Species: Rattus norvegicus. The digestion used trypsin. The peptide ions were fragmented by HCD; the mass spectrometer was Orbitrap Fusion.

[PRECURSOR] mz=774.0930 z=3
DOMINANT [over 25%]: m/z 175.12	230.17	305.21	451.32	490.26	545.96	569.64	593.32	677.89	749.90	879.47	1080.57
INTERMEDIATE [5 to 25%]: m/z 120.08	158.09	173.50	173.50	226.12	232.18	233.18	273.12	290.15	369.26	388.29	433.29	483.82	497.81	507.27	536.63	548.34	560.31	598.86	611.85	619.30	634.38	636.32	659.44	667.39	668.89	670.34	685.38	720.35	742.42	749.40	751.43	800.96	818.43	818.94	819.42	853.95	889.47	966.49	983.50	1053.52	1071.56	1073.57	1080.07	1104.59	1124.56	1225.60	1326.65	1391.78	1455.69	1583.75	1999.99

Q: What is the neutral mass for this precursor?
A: It comes to 2319.257 Da, via (m/z − 1.00728) × 3.

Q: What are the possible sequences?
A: (+304.21)-K(+304.21)QETTASFVTESLDR [99%]

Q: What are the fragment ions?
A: y1 175.12, y2 290.15, y4 490.26, y5 619.30, y6 720.35, y7 819.42, y8 966.49, y9 1053.52, y10 1124.56, y11 1225.60, y12 1326.65, y13 1455.69, y14 1583.75, b1²⁺ 369.26, b2²⁺ 433.29, b3²⁺ 497.81, b4²⁺ 548.34, b5²⁺ 598.86, b6²⁺ 634.38, b7²⁺ 677.89, b8²⁺ 751.43, b9²⁺ 800.96, y1-NH3 158.09, y2-NH3 273.12, b7-H2O²⁺ 668.89, b8-H2O²⁺ 742.42, imm F 120.08, cleaved tag 305.21

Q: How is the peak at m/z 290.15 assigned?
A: Assignment for m/z 290.15: y2, i.e. the last 2 residues (DR), charge 1+.